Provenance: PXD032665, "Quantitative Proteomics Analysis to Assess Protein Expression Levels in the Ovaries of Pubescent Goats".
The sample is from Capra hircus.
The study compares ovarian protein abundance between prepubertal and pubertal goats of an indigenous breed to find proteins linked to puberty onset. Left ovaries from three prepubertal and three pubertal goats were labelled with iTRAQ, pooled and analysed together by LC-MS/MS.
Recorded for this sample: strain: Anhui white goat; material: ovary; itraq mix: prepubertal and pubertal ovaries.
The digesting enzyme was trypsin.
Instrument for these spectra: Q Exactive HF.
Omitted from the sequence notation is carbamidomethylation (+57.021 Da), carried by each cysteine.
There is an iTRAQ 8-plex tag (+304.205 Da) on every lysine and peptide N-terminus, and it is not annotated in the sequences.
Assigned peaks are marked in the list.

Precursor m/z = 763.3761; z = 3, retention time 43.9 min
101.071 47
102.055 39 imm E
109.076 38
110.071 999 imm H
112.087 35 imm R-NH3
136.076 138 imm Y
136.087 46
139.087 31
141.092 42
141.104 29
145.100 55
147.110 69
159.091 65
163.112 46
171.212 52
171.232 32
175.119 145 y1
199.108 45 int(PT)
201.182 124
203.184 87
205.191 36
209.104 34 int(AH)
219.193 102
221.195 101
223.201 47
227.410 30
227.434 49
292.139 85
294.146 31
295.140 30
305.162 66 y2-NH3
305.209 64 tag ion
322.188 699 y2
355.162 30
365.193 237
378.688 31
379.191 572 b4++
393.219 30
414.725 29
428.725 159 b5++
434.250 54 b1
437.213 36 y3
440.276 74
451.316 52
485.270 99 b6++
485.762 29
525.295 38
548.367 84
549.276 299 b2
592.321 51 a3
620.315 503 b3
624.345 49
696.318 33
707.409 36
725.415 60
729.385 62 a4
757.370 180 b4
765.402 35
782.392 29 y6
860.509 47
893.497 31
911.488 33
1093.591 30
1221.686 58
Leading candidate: EDAHVLYSSEAFPTN[Deamidated]FR
Est. probability: 99%
Modified residues: deamidation on N15 | Chemical formula: C96[13C]7H150N25[15N]O33 | Calculated monoisotopic mass: 2287.1064 Da | Precursor mass error: +0.0 ppm | Residues the ladder does not order: Y7-A11, F12-T14